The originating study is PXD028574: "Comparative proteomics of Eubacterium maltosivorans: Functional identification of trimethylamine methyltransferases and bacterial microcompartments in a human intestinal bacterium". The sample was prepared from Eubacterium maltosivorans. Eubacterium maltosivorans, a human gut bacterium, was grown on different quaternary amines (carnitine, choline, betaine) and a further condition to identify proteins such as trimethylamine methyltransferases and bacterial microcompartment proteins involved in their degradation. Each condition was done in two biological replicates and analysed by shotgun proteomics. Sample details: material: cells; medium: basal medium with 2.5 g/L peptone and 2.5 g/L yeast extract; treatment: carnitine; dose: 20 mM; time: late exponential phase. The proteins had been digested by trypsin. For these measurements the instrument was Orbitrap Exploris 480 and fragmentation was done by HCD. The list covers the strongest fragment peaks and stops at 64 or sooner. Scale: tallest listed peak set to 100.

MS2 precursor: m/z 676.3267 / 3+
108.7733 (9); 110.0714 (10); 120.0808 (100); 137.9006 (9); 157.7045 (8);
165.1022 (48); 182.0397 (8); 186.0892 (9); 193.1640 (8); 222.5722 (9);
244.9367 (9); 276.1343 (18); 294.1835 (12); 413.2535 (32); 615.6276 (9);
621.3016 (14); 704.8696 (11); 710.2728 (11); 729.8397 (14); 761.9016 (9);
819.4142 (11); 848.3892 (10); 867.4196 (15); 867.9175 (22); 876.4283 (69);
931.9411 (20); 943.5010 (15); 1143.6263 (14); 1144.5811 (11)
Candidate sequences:
- FQGGDNAGHTVINEHGVFK [high, 90%]
PTMs: none | Chemical formula: C89H131N27O28 | Intensity explained: 61% | Backbone bonds with an ion: 7 of 18 | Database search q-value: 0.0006 | Protein match: Adenylosuccinate synthetase (purA, A0A4P9C7V0) | Protein positions: 33-51 | Taxon: Eubacterium maltosivorans | Measured neutral mass: 2025.958 Da
Marked peaks:
ion	m/z
Imm-H	110.0714
Imm-F	120.0808
int(QG)	186.0892
b(2)	276.1343
y(2)	294.1835
y(13)^2+	704.8696
y(14)^2+	761.9016
y(15)^2+	819.4142
b(17)^2+	867.4196
y(17)-NH3^2+	867.9175
y(17)^2+	876.4283
b(18)-H2O^2+	931.9411
y(8)	943.5010
y(10)	1143.6263